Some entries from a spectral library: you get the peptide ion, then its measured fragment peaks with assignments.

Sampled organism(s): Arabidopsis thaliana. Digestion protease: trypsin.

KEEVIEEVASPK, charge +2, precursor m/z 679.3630
147.112	27	y1
171.113	8	VA internal
173.127	6	?
175.119	20	?
183.133	7	?
187.144	19	?
201.122	14	?
202.083	4	?
213.123	7	?
215.138	8	?
226.155	16	y2-H2O
229.108	8	?
234.144	6	?
240.133	40	b2-H2O
244.164	88	y2
258.144	18	b2
259.091	6	EE internal
272.170	6	?
311.136	5	?
319.159	6	?
331.196	40	y3
346.208	6	?
358.159	12	EEV internal
369.177	6	b3-H2O
370.160	8	b3-NH3
372.178	6	IEE internal
387.186	21	b3
397.206	5	?
402.233	18	y4
418.229	5	?
458.259	6	a4
471.246	9	EEVI internal
474.226	5	?
486.256	19	b4
501.302	20	y5
557.281	6	?
599.341	7	b5
600.282	6	?
615.305	4	?
630.343	17	y6
647.327	16	?
661.339	17	?
664.770	5	?
670.358	18	precursor-H2O²⁺
670.849	59	precursor-NH3²⁺
699.351	5	?
728.383	8	b6
741.381	5	y7-H2O
744.327	8	?
759.385	54	y7
813.424	7	?
841.443	5	?
847.416	7	?
857.424	26	b7
872.470	86	y8
881.402	6	?
942.455	35	?
956.493	10	b8
971.537	42	y9
1027.531	7	b9
1100.580	95	y10
1114.564	23	b10
1142.567	11	?
1229.618	100	y11
Probability correct: 0.99

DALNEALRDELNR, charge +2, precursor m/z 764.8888
147.112	4	?
159.100	19	?
173.127	5	?
175.118	27	y1
187.071	10	b2
187.106	3	?
191.282	2	?
201.123	2	?
213.086	4	?
215.138	2	?
226.103	2	?
228.133	5	LN internal
244.093	4	NE internal
255.108	5	?
258.144	2	?
272.132	6	y2-NH3
289.159	2	y2
300.154	6	b3
315.128	4	NEA internal
325.168	2	?
364.149	5	?
369.175	2	?
398.161	2	?
402.244	13	y3
414.199	2	b4
493.769	13	y8²⁺
513.271	2	y4-H2O
531.288	31	y4
543.239	4	b5
612.371	8	?
646.311	10	y5
657.354	6	?
663.849	2	?
671.855	4	y11²⁺
676.327	2	?
698.360	4	y12-H2O²⁺
699.362	5	?
707.372	100	y12²⁺
718.342	2	?
734.383	2	?
747.855	2	?
756.372	54	precursor-NH3²⁺
785.382	13	y6-NH3
818.866	2	?
872.518	2	?
883.453	11	b8
898.471	14	y7-NH3
901.467	5	?
926.502	5	?
939.469	2	?
941.470	2	?
969.501	18	y8-NH3
998.482	32	b9
1012.491	2	?
1081.550	2	?
1098.555	16	y9-NH3
1116.576	2	?
1127.527	15	b10
1169.584	4	?
1212.607	19	?
1240.611	10	b11
1326.661	7	a12
1354.660	20	b12
1372.672	10	?
Probability correct: 0.99